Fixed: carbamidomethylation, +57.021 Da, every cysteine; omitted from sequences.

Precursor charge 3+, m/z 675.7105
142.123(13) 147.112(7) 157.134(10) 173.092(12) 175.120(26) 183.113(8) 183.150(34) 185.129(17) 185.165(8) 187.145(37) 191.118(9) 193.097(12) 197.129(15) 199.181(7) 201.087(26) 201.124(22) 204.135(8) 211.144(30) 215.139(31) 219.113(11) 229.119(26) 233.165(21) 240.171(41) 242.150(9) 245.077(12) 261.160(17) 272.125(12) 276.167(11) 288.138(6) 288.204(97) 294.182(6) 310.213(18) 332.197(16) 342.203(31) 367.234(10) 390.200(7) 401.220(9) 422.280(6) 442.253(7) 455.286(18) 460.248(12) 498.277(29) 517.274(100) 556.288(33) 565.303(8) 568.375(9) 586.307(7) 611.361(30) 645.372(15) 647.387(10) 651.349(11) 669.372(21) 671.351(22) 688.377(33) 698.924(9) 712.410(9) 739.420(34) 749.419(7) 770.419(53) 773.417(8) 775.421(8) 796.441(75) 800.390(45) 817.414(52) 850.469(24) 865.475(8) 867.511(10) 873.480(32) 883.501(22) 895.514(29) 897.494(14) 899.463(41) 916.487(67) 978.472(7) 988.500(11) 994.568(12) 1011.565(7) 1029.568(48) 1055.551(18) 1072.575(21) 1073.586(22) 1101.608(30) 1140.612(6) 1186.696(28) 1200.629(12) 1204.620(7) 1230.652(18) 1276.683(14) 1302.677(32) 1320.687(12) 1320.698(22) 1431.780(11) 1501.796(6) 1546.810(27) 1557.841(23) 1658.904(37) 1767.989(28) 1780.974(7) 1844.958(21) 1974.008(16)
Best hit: ITPIVGMLQGVVEK[Carbamyl]GGDLR (90%)
Elemental formula: C88H153N25O27S
Precursor mass error: +0.4 ppm
Intensity explained: 37%
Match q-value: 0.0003
Taxon: Enterobacter cloacae
Measured neutral mass: 2024.110 Da
Identified fragments: 175.120 y1 +R | 288.204 y2 +L | 460.248 y4 +GD | 517.274 y5 +G | 688.377 y6 +K[Carbamyl] | 817.414 y7 +E | 916.487 y8 +V | 1072.575 y10 +GV | 1200.629 y11 +Q | 1501.796 y14 +GML | 215.139 b2 +IT | 712.410 b7 | 671.351 y6-NH3 | 800.390 y7-NH3 | 899.463 y8-NH3 | 1055.551 y10-NH3 | 897.494 y17-NH3^2 | 197.129 b2-H2O | 294.182 b3-H2O | 187.145 a2 | 288.138 internal VGM | 310.213 internal PIV | 367.234 internal PIVG | 401.220 internal IVGM | 498.277 internal PIVGM | 611.361 internal PIVGML | 1073.586 y10 13C

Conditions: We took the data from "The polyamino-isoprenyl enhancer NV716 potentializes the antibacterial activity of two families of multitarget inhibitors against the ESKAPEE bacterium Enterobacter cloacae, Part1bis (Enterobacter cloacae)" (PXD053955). Sample species: Enterobacter cloacae. The sample: strain: ATCC 23355; material: cell lysate; extract: streptavidin enrichment of click-labelled proteins. The peptides come from proteins digested with trypsin. MS instrument: Q Exactive Plus. Multiply charged fragments may be listed at their singly charged m/z, since the data were charge-deconvoluted.